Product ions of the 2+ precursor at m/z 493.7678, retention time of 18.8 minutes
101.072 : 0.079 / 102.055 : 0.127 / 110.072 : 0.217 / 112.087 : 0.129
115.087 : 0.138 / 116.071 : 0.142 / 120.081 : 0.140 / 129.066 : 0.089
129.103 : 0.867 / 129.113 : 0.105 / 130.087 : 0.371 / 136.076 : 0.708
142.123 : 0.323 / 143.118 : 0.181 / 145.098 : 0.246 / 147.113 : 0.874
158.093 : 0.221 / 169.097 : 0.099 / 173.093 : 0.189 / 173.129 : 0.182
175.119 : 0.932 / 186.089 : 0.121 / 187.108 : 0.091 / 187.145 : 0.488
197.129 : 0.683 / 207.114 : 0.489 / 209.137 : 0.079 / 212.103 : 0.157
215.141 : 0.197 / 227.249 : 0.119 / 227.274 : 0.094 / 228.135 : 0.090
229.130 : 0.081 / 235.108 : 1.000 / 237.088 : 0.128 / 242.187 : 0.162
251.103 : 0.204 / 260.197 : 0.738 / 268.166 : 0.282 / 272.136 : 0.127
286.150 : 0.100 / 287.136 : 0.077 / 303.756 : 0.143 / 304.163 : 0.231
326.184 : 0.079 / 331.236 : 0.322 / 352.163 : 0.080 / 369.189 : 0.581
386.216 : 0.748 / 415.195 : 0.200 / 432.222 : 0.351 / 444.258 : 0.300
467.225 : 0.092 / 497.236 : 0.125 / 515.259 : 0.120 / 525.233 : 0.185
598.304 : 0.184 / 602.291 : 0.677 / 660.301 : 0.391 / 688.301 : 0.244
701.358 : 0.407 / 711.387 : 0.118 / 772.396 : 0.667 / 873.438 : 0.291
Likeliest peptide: ITAVSEPNR [almost certain, 99%]
Modifications: none | Formula: C41H71N13O15 | Explained intensity: 37% | Bond coverage: 7 of 8 | Protein: Glucosidase 2 subunit beta (GCS2beta, Q9VJD1) | Residues: 511-519 | Taxon: Drosophila melanogaster | Measured neutral mass: 985.521 Da | Order taken from the database: P7-N8
Matched peaks: 102.055: imm E | 112.087: imm R-NH3 | 129.113: imm R | 158.093: y1-NH3 | 175.119: y1 | 187.145: a2 | 197.129: b2-H2O | 215.141: b2 | 268.166: b3-H2O | 272.136: y2-NH3 | 369.189: y3-NH3 | 386.216: y3 | 515.259: y4 | 602.291: y5 | 701.358: y6 | 772.396: y7 | 873.438: y8

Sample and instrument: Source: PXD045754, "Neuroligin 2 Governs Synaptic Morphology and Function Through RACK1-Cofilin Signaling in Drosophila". Sample species: Drosophila melanogaster. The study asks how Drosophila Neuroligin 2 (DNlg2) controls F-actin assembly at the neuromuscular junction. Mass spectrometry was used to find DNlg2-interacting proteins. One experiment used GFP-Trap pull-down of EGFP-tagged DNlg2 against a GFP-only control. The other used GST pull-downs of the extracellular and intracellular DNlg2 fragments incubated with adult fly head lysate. Sample conditions: extract: affinity pull-down. Protein cleavage by trypsin. Instrument: Q Exactive; fragmentation: HCD.